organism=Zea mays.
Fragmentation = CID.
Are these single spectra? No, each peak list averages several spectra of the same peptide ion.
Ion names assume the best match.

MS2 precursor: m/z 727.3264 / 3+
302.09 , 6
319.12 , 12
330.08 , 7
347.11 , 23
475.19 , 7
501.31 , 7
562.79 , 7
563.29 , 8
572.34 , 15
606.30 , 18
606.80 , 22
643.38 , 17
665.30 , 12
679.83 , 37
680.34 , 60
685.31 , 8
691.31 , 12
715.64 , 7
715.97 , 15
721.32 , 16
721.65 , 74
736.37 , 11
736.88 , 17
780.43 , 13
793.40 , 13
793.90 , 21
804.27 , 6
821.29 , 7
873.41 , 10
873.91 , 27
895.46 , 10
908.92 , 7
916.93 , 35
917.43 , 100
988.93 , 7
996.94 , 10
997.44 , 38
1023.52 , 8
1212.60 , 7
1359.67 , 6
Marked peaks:
501.31  y(5)
572.34  y(6)
643.38  y(7)
780.43  y(8)
895.46  y(9)
563.29  y(11)++
1212.60  y(12)
606.80  y(12)++
1359.67  y(13)
680.34  y(13)++
736.88  y(14)++
793.90  y(15)++
873.91  y(16)++
917.43  y(17)++
997.44  y(18)++
665.30  y(18)+++
347.11  b(2)
821.29  b(6)
908.92  y(17)-NH3++
988.93  y(18)-NH3++
804.27  b(6)-NH3
319.12  a(2)
721.32  prec-H2O+++
721.65  prec-NH3+++
475.19  int(SC(+57.02)NI)
Proposed peptide: WC(+57.02)SC(+57.02)NIFSTQ(+0.98)DHAAAAIAR [99%]
Modifications: carbamidomethylation on C2, carbamidomethylation on C4 and deamidation on Q10
Chemical formula: C92H138N28O30S2
Calculated monoisotopic mass: 2178.9575 Da
Explained intensity: 73%
Backbone bonds with an ion: 13 of 18
Stretches of unproven order: T9-Q10, A15-R19